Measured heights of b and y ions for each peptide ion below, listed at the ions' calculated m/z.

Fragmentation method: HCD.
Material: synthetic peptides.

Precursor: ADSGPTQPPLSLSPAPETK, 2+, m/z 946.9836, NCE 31
147.1128   5.6 "y1"
187.0713   4.1 "b2"
248.1605   7.6 "y2"
274.1034   0.3 "b3"
331.1248   3.9 "b4"
377.2031   2.6 "y3"
428.1776   4.5 "b5"
474.2558   25.1 "y4"
529.2253   10.8 "b6"
545.2930   0.8 "y5"
570.3190   1.9 "y11^2+"
618.8453   9.7 "y12^2+"
642.3457   22.5 "y6"
657.2839   17.0 "b7"
682.8746   0.7 "y13^2+"
729.3777   15.1 "y7"
754.3366   3.5 "b8"
781.9249   0.7 "y15^2+"
842.4618   5.7 "y8"
851.3893   0.4 "b9"
853.9516   0.4 "y17^2+"
911.4651   4.4 "y18^2+"
929.4938   39.1 "y9"
1042.5779   2.4 "y10"
1051.5055   1.2 "b11"
1139.6306   16.7 "y11"
1164.5895   0.4 "b12"
1236.6835   100.0 "y12"
1251.6216   0.3 "b13"
1364.7421   0.2 "y13"
1562.8424   0.7 "y15"

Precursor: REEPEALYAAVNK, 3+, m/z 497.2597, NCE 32
147.1128   37.6 "y1"
251.6528   1.6 "y5^2+"
261.1557   100.0 "y2"
286.1510   19.0 "b2"
333.1845   3.9 "y6^2+"
356.6667   6.1 "b6^2+"
360.2242   7.2 "y3"
413.2087   2.6 "b7^2+"
415.1936   6.5 "b3"
431.2613   8.2 "y4"
502.2984   23.4 "y5"
512.2463   3.6 "b4"
641.2889   30.0 "b5"
665.3617   32.2 "y6"
712.3260   42.4 "b6"
778.4457   3.9 "y7"
825.4101   30.2 "b7"
849.4828   4.8 "y8"
1059.5105   1.2 "b9"

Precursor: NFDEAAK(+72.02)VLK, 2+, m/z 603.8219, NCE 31
147.1128   33.2 "y1"
260.1969   11.0 "y2"
262.1186   36.7 "b2"
359.2653   11.8 "y3"
377.1456   14.9 "b3"
506.1881   2.3 "b4"
559.3813   15.4 "y4"
630.4185   30.2 "y5"
701.4556   31.3 "y6"
830.4982   46.2 "y7"
945.5251   100.0 "y8"
1092.5935   15.4 "y9"

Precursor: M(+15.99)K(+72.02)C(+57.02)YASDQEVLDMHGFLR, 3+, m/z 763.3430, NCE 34
175.1190   61.4 "y1"
288.2030   14.0 "y2"
315.1795   11.2 "y5^2+"
348.1588   45.7 "b2"
380.6998   8.3 "y6^2+"
435.2714   6.5 "y3"
438.2133   6.1 "y7^2+"
492.2929   60.7 "y4"
494.7553   12.2 "y8^2+"
536.7073   24.0 "b8^2+"
544.2895   8.1 "y9^2+"
629.3518   41.7 "y5"
760.3923   57.0 "y6"
773.8696   7.9 "y13^2+"
875.4193   73.2 "y7"
890.9198   10.2 "y15^2+"
988.5033   100.0 "y8"
1087.5717   43.3 "y9"
1216.6143   23.3 "y10"
1344.6729   11.3 "y11"
1459.6998   7.2 "y12"
1546.7318   9.5 "y13"

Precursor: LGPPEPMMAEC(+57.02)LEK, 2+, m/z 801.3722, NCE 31
147.1128   37.2 "y1"
171.1128   18.0 "b2"
268.1656   12.5 "b3"
276.1554   11.4 "y2"
365.2183   5.4 "b4"
389.2395   9.3 "y3"
494.2609   10.2 "b5"
506.2190   0.8 "y8^2+"
549.2701   25.6 "y4"
554.7454   10.0 "y9^2+"
667.7931   5.0 "y11^2+"
678.3127   14.0 "y5"
716.3195   100.0 "y12^2+"
749.3498   8.4 "y6"
853.3947   0.9 "b8"
880.3903   8.6 "y7"
1011.4308   2.1 "y8"
1053.4744   1.0 "b10"
1108.4835   55.4 "y9"
1237.5261   10.7 "y10"
1326.5891   0.5 "b12"
1334.5789   34.1 "y11"
1431.6317   1.2 "y12"
1455.6317   0.8 "b13"

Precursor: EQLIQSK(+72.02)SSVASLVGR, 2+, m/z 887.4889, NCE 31
175.1190   45.9 "y1"
232.1404   56.5 "y2"
258.1085   96.0 "b2"
331.2088   32.3 "y3"
371.1925   81.1 "b3"
444.2929   32.7 "y4"
484.2766   18.7 "b4"
531.3250   27.1 "y5"
602.3621   36.2 "y6"
612.3351   4.9 "b5"
645.8542   10.9 "y12^2+"
699.3672   10.7 "b6"
701.4304   17.5 "y7"
702.3963   16.5 "y13^2+"
788.4625   42.3 "y8"
875.4945   82.0 "y9"
899.4833   1.7 "b7"
986.5153   0.4 "b8"
1075.6106   29.9 "y10"
1162.6426   87.4 "y11"
1290.7012   100.0 "y12"
1403.7853   36.8 "y13"
1516.8694   11.7 "y14"

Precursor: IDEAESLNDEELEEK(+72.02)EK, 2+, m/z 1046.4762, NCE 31
147.1128   42.1 "y1"
229.1183   72.4 "b2"
276.1554   19.5 "y2"
358.1609   65.1 "b3"
429.1980   33.8 "b4"
476.2715   43.2 "y3"
558.2406   33.5 "b5"
605.3141   48.6 "y4"
645.2726   25.6 "b6"
667.8015   2.8 "y10^2+"
734.3567   58.8 "y5"
758.3567   2.7 "b7"
847.4407   20.1 "y6"
872.3996   4.5 "b8"
987.4266   7.3 "b9"
989.9342   9.4 "y16^2+"
1105.5259   34.9 "y8"
1220.5529   39.7 "y9"
1334.5958   100.0 "y10"
1447.6798   14.8 "y11"
1487.6384   5.7 "b13"
1534.7119   64.6 "y12"
1663.7545   15.6 "y13"
1734.7916   5.6 "y14"
1978.8611   1.3 "y16"

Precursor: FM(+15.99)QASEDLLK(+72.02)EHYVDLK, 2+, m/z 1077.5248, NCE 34
147.1128   89.3 "y1"
260.1969   94.2 "y2"
295.1111   100.0 "b2"
375.2238   66.3 "y3"
423.1697   54.0 "b3"
474.2922   61.4 "y4"
637.3555   41.8 "y5"
774.4145   42.6 "y6"
903.4570   55.1 "y7"
1103.5731   58.6 "y8"
1216.6572   38.2 "y9"

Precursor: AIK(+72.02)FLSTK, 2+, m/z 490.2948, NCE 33
147.1128   13.3 "y1"
185.1284   15.8 "b2"
248.1605   15.3 "y2"
335.1925   46.3 "y3"
385.2445   14.7 "b3"
398.2342   11.2 "y6^2+"
448.2766   32.0 "y4"
454.7762   8.4 "y7^2+"
532.3130   2.3 "b4"
595.3450   59.1 "y5"
645.3970   0.6 "b5"
795.4611   100.0 "y6"
908.5452   4.0 "y7"

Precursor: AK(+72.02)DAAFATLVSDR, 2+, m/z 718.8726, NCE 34
175.1190   39.0 "y1"
272.1605   24.5 "b2"
290.1459   2.8 "y2"
377.1779   15.4 "y3"
387.1874   43.5 "b3"
458.2245   11.9 "b4"
476.2463   9.2 "y4"
529.2617   5.0 "b5"
589.3304   9.9 "y5"
676.3301   2.5 "b6"
683.3541   1.5 "y12^2+"
690.3781   22.3 "y6"
761.4152   46.8 "y7"
908.4836   63.7 "y8"
979.5208   48.0 "y9"
1050.5579   38.0 "y10"
1165.5848   100.0 "y11"

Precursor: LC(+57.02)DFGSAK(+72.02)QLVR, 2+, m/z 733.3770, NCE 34
175.1190   29.8 "y1"
274.1874   9.0 "y2"
387.2714   9.2 "y3"
515.3300   12.3 "y4"
539.3062   1.3 "y9^2+"
715.4461   19.2 "y5"
786.4832   28.1 "y6"
873.5153   30.5 "y7"
930.5367   93.8 "y8"
1077.6051   58.9 "y9"
1192.6321   100.0 "y10"